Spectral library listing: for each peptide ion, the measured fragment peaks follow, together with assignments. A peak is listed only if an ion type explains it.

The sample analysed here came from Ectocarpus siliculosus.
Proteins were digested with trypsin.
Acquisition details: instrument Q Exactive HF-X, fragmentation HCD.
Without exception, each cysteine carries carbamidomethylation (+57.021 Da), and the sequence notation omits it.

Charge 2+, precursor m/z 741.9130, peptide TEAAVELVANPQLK
129.102 : 53 <y1-18>
130.087 : 16 <y1-17>
147.113 : 27 <y1>
203.103 : 38 <a2>
231.098 : 87 <b2>
242.150 : 16 <AAV internal>
302.134 : 89 <b3>
373.172 : 69 <b4>
454.229 : 19 <b5-18>
472.240 : 20 <b5>
485.309 : 100 <y4>
599.352 : 39 <y5>
670.390 : 61 <y6>
769.458 : 51 <y7>
882.542 : 42 <y8>
1011.585 : 73 <y9>
1181.683 : 16 <y11>
1252.719 : 15 <y12>
Confidence: firm

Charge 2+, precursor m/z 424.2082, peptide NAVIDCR
72.082 : 36 <imm V>
86.097 : 33 <imm L/I>
87.056 : 11 <a1>
88.040 : 22 <imm D>
112.087 : 3 <imm R-17>
143.118 : 10 <AV-28 internal>
158.093 : 83 <a2>
168.077 : 4 <b2-18>
169.061 : 6 <b2-17>
171.113 : 4 <AV internal>
175.119 : 12 <y1>
185.165 : 7 <VI-28 internal>
186.088 : 66 <b2>
213.160 : 3 <VI internal>
267.147 : 5 <b3-18>
268.128 : 10 <b3-17>
282.133 : 3 <y4(2+)>
285.156 : 30 <b3>
318.123 : 6 <y2-17>
335.150 : 100 <y2>
433.150 : 4 <y3-17>
450.177 : 26 <y3>
563.260 : 59 <y4>
662.329 : 30 <y5>
Confidence: good